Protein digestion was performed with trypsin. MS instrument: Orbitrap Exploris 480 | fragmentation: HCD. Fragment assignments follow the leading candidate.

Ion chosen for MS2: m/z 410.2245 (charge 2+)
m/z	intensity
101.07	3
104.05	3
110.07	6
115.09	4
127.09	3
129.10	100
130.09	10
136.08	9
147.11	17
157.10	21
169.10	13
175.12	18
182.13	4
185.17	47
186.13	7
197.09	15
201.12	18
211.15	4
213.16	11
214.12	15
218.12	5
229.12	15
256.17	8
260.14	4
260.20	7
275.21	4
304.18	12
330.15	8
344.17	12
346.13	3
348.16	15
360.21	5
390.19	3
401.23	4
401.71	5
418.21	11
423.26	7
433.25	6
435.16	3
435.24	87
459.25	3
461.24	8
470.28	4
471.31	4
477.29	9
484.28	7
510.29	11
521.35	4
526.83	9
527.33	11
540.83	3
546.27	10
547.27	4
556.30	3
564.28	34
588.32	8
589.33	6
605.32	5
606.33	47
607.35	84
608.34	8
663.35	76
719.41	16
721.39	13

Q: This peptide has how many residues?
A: 7 residues in total.

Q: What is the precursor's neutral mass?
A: Mass (neutral) 818.434 Da, computed as (m/z − 1.00728) × 2.

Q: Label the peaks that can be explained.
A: 129.10: a(2) | 435.24: y(3) | 663.35: y(5) | 564.28: y(4) | 157.10: b(2) | 201.12: int. VE-CO | 175.12: y(1) | 229.12: int. VE | 418.21: y(3)-NH3 | 546.27: y(4)-H2O | 136.08: Imm-Y | 256.17: b(3) | 401.71: precursor-NH3 2+

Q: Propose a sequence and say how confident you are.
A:
* GVVEPYR (confidence 98%)

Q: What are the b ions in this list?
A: b2 and b3.

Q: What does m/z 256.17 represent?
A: m/z 256.17 is assigned as b(3), that is, the first 3 residues (GVV), charge 1+.